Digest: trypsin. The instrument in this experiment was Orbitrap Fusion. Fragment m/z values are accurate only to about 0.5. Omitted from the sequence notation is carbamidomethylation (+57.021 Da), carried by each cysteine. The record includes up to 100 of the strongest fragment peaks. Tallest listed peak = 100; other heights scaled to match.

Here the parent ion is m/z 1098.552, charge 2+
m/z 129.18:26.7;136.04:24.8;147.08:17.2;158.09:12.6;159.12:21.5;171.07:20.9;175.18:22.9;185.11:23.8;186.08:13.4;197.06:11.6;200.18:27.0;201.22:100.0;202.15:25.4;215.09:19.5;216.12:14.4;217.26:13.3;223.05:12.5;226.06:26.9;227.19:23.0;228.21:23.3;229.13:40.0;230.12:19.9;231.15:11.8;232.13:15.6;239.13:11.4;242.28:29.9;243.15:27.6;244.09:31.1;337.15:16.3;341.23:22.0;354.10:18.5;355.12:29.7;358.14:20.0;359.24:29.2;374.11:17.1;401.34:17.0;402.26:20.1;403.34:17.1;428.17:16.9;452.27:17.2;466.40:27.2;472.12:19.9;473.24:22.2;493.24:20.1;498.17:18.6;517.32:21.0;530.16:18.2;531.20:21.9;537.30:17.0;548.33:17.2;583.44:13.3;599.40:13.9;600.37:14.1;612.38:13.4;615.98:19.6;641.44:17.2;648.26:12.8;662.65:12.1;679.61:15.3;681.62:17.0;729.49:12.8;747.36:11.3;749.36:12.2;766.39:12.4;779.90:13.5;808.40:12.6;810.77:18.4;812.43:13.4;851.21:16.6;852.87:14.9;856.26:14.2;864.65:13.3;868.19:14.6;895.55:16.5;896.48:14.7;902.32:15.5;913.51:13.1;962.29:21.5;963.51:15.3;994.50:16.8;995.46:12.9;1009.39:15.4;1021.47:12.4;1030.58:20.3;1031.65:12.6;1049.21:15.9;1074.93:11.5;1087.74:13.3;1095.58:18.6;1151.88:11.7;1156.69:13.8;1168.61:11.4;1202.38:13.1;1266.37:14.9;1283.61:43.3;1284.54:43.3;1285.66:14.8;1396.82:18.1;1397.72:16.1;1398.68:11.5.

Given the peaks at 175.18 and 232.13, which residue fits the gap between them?
Here the gap is 56.95, a match for glycine (G) with its residue mass of 57.02.

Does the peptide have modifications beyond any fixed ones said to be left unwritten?
Modifications to report: none.

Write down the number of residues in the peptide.
It has 21 residues.

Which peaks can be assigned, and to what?
175.18 y1 +R, 232.13 y2 +G, 452.27 y4 +GY, 808.40 y7 +EVQ, 994.50 y9 +VS, 1095.58 y10 +T, 548.33 y10++, 1283.61 y12 +GM, 1396.82 y13 +L, 159.12 b2 +TG, 401.34 b4 +LE, 913.51 b9, 158.09 y1-NH3, 612.38 b6-H2O, 244.09 a3, 895.55 y8 or b9-H2O, 136.04 imm. Y, 995.46 y9 isotope, 1284.54 y12 isotope, 1397.72 y13 isotope

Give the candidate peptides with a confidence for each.
1) TGLEQTGILGMTVSEVQGYGR: almost certain, 99%

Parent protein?
Nitrogen regulatory protein P-II (MSMEG_2426, A0QV28), residues 18 to 38.

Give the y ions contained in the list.
y1, y2, y4, y7, y9, y10, y12 and y13.

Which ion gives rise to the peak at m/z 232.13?
The ion y2 accounts for m/z 232.13: the last 2 residues (GR), charge 1+.

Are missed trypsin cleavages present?
No.